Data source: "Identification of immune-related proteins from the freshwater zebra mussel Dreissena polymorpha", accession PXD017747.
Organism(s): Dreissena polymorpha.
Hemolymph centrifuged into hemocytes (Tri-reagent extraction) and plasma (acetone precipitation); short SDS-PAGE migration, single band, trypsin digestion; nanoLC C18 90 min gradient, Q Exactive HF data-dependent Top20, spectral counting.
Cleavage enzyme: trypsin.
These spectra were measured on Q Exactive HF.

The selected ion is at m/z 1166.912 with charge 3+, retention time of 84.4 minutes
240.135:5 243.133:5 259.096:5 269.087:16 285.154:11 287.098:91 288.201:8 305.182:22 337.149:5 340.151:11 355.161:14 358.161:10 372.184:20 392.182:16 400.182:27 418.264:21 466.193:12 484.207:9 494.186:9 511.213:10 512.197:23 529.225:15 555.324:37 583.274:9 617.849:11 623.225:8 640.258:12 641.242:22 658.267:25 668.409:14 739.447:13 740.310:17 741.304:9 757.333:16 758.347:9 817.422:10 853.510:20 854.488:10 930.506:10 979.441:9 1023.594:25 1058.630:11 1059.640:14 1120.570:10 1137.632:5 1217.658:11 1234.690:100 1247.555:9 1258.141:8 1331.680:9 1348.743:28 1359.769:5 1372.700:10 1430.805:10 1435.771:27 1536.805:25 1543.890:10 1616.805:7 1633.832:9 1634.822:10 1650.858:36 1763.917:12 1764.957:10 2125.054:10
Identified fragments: y3 305.182, y4 418.264, y5 555.324, y6 668.409, y7 739.447, y10 1023.594, y11 1137.632, y12 1234.690, y12++ 617.849, y13 1348.743, y14 1435.771, y15 1536.805, y16 1650.858, b3 287.098, b4 400.182, b5 529.225, b6 658.267, b7 757.333, y12-NH3 1217.658, y16-NH3 1633.832, y16-NH3++ 817.422, b3-H2O 269.087, b5-H2O 511.213, b5-NH3 512.197, b6-H2O 640.258, b6-NH3 641.242, b7-NH3 740.310, LE internal 243.133, GNL internal 285.154, EEV-H2O internal 340.151, EEV internal 358.161, LDY internal 392.182, y16-NH3 13C 1634.822
Top candidate: DGNLEEVLDYLNGSTDINTSNPNGLNALHLASK - strong
Formula: C148H236N42O56 | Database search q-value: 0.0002 | Protein match: Ankyrin (DPMN_032706, A0A9D4RKC4) | Measured neutral mass: 3497.714 Da